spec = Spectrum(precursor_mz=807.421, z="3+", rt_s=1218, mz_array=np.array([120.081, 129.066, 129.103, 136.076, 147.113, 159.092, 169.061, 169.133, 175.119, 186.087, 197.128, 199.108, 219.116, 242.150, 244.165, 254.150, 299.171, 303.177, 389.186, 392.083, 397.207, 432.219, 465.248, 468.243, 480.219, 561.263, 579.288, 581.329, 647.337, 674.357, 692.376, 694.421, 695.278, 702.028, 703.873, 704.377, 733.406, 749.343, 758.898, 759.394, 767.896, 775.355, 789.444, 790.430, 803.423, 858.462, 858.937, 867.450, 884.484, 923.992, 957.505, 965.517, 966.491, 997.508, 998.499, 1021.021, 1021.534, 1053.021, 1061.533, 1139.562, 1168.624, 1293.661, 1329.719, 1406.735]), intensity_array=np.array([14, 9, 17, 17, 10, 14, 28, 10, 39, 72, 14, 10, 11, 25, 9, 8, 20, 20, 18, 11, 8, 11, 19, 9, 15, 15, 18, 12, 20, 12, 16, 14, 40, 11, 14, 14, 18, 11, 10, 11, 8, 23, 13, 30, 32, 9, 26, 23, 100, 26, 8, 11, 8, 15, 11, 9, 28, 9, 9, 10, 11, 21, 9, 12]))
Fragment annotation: y1 +R = 175.119, y2 +Q = 303.177, y3 +E = 432.219, y4 +E = 561.263, y7 +PLL = 884.484, y8 +H = 1021.534, y11 +GSQ = 1293.661, y11^2 = 647.337, y12 +L = 1406.735, y12^2 = 703.873, y13^2 +Q = 767.896, y14^2 +A = 803.423, y15^2 +Q = 867.450, y16^2 +L = 923.992, y17^2 +M(+15.99) = 997.508, y18^2 +Q = 1061.533, b2 +GQ = 186.087, b3 +L = 299.171, y13-H2O^2 = 758.898, y13-NH3^2 = 759.394, y15-NH3^2 = 858.937, y18-NH3^2 = 1053.021, b2-NH3 = 169.061, int(QL) = 242.150, int(LQM(+15.99)) = 389.186, y12^2 isotope = 704.377
Best match: GQLQM(+15.99)LQAQLGSQHPLLEEQR
Chance of being right: 99%
PTMs: oxidation on M5
Formula: C102H170N32O34S
Monoisotopic mass: 2419.2278 Da
Matched intensity: 55%
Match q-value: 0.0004
Source protein: Coiled-coil domain-containing protein 88B (Ccdc88b, Q4QRL3)
Residues: 478-498
Protein's organism: Mus musculus
Measured neutral mass: 2419.241 Da
Order not fixed by the main ion series: G1-Q2, G11-Q13, P15-L17

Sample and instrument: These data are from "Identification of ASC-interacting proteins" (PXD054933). The analysed material came from Mus musculus. The sample: material: bone marrow-derived macrophages; genotype: Asc knockout; treatment: LPS plus ATP; dose: LPS 500 ng/mL, ATP 5 mM; extract: anti-ASC immunoprecipitation. Peptides were produced with trypsin as the protease. Peptides were fragmented with HCD and the spectra were recorded on Q Exactive HF.